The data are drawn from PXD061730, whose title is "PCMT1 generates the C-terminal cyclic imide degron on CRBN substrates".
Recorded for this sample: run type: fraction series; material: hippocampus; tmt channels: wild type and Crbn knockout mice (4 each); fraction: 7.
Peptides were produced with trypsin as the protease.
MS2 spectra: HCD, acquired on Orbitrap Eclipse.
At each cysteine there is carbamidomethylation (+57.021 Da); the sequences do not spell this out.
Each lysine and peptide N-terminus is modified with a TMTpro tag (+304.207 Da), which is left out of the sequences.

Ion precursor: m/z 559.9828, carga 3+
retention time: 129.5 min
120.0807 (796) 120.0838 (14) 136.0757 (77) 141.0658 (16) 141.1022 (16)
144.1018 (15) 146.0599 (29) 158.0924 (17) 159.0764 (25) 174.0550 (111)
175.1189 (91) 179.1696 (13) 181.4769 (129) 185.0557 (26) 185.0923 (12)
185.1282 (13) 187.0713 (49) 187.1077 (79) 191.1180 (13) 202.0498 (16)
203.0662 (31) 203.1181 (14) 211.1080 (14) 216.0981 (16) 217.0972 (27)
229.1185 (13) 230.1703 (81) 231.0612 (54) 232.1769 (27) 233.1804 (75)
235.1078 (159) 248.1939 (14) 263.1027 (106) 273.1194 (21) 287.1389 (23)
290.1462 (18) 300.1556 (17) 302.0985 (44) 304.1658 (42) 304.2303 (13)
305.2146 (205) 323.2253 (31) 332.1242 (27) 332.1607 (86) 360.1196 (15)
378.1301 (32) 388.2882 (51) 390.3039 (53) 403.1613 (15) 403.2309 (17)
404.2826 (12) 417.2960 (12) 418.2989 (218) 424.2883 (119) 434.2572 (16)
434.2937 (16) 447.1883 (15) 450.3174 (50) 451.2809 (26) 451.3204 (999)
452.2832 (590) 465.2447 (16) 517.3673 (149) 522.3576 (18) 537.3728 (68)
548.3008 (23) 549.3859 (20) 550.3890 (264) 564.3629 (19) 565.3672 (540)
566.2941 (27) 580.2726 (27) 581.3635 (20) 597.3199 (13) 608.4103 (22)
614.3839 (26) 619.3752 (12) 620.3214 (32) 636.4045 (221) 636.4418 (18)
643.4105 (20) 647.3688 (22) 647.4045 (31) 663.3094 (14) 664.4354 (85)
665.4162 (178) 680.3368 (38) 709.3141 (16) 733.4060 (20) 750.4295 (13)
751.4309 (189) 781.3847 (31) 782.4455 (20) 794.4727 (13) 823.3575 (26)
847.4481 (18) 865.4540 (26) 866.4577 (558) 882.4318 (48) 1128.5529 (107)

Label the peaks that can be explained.
ion	m/z
y1	451.32
y2	550.39
y3	665.42
b1	452.28
b2	565.37
b3	636.40
b4	751.43
b5	866.46
b7	1128.55
y1-17	434.29
y3-18	647.40
y4-18	794.47
a1	424.29
a2	537.37
a3	608.41
int. AD-28	159.08
int. LA	185.13
int. AD	187.07
int. DD-28	203.07
int. DD	231.06
int. DF-28	235.11
int. DF	263.10
int. LAD	300.16
int. ADD	302.10
int. DDF	378.13
imm F	120.08
intact tag	305.21

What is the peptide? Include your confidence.
FLADDFDVK, probability 0.99

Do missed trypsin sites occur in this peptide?
It has none.

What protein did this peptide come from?
Conserved oligomeric Golgi complex subunit 7 (COG7, P83436, Homo sapiens), residues 6 to 14; number of other genes with the same peptide: 1.

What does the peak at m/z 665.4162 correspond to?
m/z 665.4162: y3, the last 3 residues (DVK), charge 1+.

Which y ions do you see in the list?
y1, y2 and y3.